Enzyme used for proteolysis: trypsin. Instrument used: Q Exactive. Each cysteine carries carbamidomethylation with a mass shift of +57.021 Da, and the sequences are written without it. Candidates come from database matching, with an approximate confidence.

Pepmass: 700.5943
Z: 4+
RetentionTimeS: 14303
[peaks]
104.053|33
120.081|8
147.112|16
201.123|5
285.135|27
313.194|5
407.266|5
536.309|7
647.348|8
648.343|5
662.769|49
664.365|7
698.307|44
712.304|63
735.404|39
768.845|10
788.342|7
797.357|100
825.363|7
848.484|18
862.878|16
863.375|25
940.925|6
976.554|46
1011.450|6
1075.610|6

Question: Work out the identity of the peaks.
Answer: imm(M) at 104.053, imm(F) at 120.081, y1 at 147.112, b2 at 285.135, y3 at 407.266, y4 at 536.309, b14^2 at 662.769, y5 at 664.365, b15^2 at 712.304, y6 at 735.404, b16^2 at 768.845, b17^2 at 797.357, y7 at 848.484, b18^2 at 862.878, b18^2 isotope at 863.375, b20^2 at 940.925, y9 at 976.554, y10 at 1075.610

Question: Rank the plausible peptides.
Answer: {"FHQGESGEHGSGGGVLGMVGALAQEFLK": 0.99}